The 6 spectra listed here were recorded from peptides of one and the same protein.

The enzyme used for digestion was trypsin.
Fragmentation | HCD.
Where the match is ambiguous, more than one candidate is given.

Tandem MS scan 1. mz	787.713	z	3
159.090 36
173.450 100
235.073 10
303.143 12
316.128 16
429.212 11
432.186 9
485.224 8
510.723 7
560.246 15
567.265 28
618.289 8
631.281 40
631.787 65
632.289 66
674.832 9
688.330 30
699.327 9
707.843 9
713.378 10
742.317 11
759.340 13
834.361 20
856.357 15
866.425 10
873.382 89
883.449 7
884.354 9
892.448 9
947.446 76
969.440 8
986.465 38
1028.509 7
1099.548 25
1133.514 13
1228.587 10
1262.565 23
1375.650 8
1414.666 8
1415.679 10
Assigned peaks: 303.143 (y2); 432.186 (y3); 560.246 (y4); 631.281 (y5); 759.340 (y6); 873.382 (y7); 986.465 (y8); 1099.548 (y9); 1228.587 (y10); 1414.666 (y11); 707.843 (y11^2+); 235.073 (b2); 834.361 (b8); 947.446 (b9); 567.265 (b10^2+); 1262.565 (b11); 631.787 (b11^2+); 1375.650 (b12); 688.330 (b12^2+); 742.317 (y6-17); 856.357 (y7-17); 969.440 (y8-17); 485.224 (y8-17^2+); 699.327 (y11-17^2+); 883.449 (b9-64); 316.128 (WE internal); 429.212 (IWE internal); 159.090 (immonium W); 632.289 (b11^2+ isotope); 1415.679 (y11 isotope)
Possible peptides:
#1 SM[Oxidation]GGKEDLIWELLNQAQEHF [0.99]

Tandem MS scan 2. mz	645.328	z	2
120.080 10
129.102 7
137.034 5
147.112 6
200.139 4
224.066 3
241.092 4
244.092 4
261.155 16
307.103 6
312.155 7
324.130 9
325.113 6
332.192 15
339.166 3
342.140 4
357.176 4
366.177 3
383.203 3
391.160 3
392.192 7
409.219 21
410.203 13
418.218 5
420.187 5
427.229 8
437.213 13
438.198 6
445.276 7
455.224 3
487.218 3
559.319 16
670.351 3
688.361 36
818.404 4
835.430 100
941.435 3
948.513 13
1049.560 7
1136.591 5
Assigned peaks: 147.112 (y1); 261.155 (y2); 332.192 (y3); 445.276 (y4); 559.319 (y5); 688.361 (y6); 835.430 (y7); 418.218 (y7^2+); 948.513 (y8); 1049.560 (y9); 1136.591 (y10); 241.092 (b2); 342.140 (b3); 455.224 (b4); 129.102 (y1-18); 670.351 (y6-18); 818.404 (y7-17); 324.130 (b3-18); 437.213 (b4-18); 941.435 (b8-17); 427.229 (a4); 244.092 (EN internal); 339.166 (ENL-18 internal); 357.176 (ENL internal); 391.160 (FEN internal); 120.080 (immonium F)
Possible peptides:
#1 H[Oxidation]STIFENLANK [0.90]

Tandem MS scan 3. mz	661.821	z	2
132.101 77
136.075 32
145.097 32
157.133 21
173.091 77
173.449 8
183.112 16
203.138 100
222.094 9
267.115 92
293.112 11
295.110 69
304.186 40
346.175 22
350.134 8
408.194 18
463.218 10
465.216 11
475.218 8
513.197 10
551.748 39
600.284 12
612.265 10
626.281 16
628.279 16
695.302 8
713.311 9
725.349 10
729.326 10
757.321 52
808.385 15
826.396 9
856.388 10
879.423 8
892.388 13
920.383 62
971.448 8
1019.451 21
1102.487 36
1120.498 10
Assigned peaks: 132.101 (y1); 203.138 (y2); 304.186 (y3); 295.110 (b2); 408.194 (b3); 465.216 (b4); 628.279 (b5); 757.321 (b6); 920.383 (b7); 1019.451 (b8); 1120.498 (b9); 1102.487 (b9-18); 267.115 (a2); 600.284 (a5); 729.326 (a6); 892.388 (a7); 145.097 (TA-28 internal); 173.091 (TA internal); 293.112 (YE internal); 350.134 (GYE internal); 463.218 (LGYE internal); 513.197 (GYEY internal); 136.075 (immonium Y)
Possible peptides:
#1 MYLGYEYVTAI [0.99]

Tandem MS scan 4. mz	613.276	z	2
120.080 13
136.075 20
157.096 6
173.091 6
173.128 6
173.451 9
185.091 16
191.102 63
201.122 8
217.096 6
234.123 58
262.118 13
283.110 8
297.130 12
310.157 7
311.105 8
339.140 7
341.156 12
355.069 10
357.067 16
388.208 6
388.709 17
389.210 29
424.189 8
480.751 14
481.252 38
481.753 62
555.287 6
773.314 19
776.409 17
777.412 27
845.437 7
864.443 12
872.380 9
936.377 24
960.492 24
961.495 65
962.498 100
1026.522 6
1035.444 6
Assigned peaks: 191.102 (y2); 311.105 (b2); 424.189 (b3); 773.314 (b6); 936.377 (b7); 1035.444 (b8); 173.091 (y2-18); 872.380 (b7-64); 283.110 (a2); 136.075 (immonium Y)
Possible peptides:
#1 M[Oxidation]YLGYEYVTA [0.99]

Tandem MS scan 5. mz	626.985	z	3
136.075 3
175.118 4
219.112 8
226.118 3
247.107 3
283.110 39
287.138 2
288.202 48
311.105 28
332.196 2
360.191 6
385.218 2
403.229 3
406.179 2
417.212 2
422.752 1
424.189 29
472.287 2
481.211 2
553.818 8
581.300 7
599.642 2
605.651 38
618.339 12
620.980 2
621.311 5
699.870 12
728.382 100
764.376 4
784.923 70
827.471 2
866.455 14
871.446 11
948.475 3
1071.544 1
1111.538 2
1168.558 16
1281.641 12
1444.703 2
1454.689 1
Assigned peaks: 175.118 (y1); 288.202 (y2); 403.229 (y3); 422.752 (y7^2+); 472.287 (y8^2+); 553.818 (y9^2+); 618.339 (y10^2+); 699.870 (y11^2+); 728.382 (y12^2+); 784.923 (y13^2+); 866.455 (y14^2+); 311.105 (b2); 424.189 (b3); 481.211 (b4); 385.218 (y3-18); 827.471 (y7-17); 247.107 (b2-64); 360.191 (b3-64); 406.179 (b3-18); 417.212 (b4-64); 283.110 (a2); 605.651 (prec-64^3+); 620.980 (prec-18^3+); 621.311 (prec-17^3+); 136.075 (immonium Y)
Possible peptides:
#1 M[Oxidation]YLGYEYVTAIRN[Deamidated]LR [0.99]

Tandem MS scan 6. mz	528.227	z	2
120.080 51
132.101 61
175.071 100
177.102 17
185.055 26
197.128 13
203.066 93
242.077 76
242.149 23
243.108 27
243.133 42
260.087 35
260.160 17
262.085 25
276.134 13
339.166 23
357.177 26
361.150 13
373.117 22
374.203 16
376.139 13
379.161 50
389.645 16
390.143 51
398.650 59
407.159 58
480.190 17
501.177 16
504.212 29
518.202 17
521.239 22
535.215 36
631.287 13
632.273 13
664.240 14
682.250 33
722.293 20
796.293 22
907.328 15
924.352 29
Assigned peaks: 132.101 (y1); 260.160 (y2); 374.203 (y3); 521.239 (y4); 203.066 (b2); 260.087 (b3); 407.159 (b4); 535.215 (b5); 682.250 (b6); 796.293 (b7); 924.352 (b8); 242.149 (y2-18); 243.133 (y2-17); 357.177 (y3-17); 504.212 (y4-17); 632.273 (y5-17); 185.055 (b2-18); 242.077 (b3-18); 664.240 (b6-18); 907.328 (b8-17); 175.071 (a2); 379.161 (a4); 243.108 (NQ internal); 262.085 (M[Oxidation]N internal); 276.134 (FQ internal); 390.143 (QM[Oxidation]N internal); 480.190 (GFQM[Oxidation] internal); 518.202 (QM[Oxidation]NQ internal); 120.080 (immonium F)
Possible peptides:
#1 DSGFQM[Oxidation]NQL [0.99]

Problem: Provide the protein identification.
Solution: Serotransferrin (TF, P02787, Homo sapiens).

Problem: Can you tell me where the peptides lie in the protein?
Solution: DSGFQMNQL (123-131), HSTIFENLANK (226-236), SMGGKEDLIWELLNQAQEHF (274-293), MYLGYEYVTA (332-341), MYLGYEYVTAI (332-342), MYLGYEYVTAIRNLR (332-346).

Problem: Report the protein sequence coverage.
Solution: Coverage by residue: 55 of 698 (8%).